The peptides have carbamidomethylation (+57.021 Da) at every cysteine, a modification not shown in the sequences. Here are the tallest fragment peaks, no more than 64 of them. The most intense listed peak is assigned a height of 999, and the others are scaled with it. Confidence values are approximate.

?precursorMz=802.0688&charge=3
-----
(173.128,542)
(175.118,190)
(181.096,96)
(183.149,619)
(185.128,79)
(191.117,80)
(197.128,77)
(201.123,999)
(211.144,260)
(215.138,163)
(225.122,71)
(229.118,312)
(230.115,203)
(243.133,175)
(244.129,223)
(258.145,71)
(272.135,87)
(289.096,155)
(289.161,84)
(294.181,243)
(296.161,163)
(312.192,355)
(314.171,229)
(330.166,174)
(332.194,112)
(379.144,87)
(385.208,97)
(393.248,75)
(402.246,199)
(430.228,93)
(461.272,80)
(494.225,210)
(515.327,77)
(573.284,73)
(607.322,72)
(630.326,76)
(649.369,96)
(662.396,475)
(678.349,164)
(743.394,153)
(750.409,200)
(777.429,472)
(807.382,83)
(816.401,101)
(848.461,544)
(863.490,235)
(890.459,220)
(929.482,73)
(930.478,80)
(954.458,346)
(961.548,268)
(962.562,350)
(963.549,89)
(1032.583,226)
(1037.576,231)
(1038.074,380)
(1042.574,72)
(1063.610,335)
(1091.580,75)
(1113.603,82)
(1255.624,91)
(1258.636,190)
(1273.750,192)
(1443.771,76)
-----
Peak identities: 494.225 -> y4; 678.349 -> y6; 807.382 -> y7; 954.458 -> y8; 1255.624 -> y11; 379.144 -> b3; 258.145 -> y2-H2O; 330.166 -> y3-NH3; 430.228 -> y4-CH4SO; 743.394 -> y7-CH4SO; 890.459 -> y8-CH4SO; 191.117 -> a2
Best hit: AFCQFIATPITSLFEAIM(ox)AEK - 0.90
Monoisotopic mass: 2403.1854 Da
Precursor error: -0.4 ppm
Protein match: Tr-type G domain-containing protein (PTTT1_LOCUS10886, A0A8J9X1A3)
Residues: 177-197
Species: Phaeodactylum tricornutum
Neutral mass: 2403.185 Da
Another precursor seems to contribute: SLEPFGDRATALLALADFIINR, 3+, precursor 801.77. Ions: 175.118 -> y1; 201.123 -> b2; 289.161 -> y2; 402.246 -> y3; 515.327 -> y4; 662.396 -> y5; 777.429 -> y6; 848.461 -> y7; 961.548 -> y8; 1032.583 -> y9; 1258.636 -> b12

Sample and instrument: Source organism: Phaeodactylum tricornutum. Sample conditions: material: cells. The peptides result from digestion with trypsin. Acquired on Q Exactive Plus.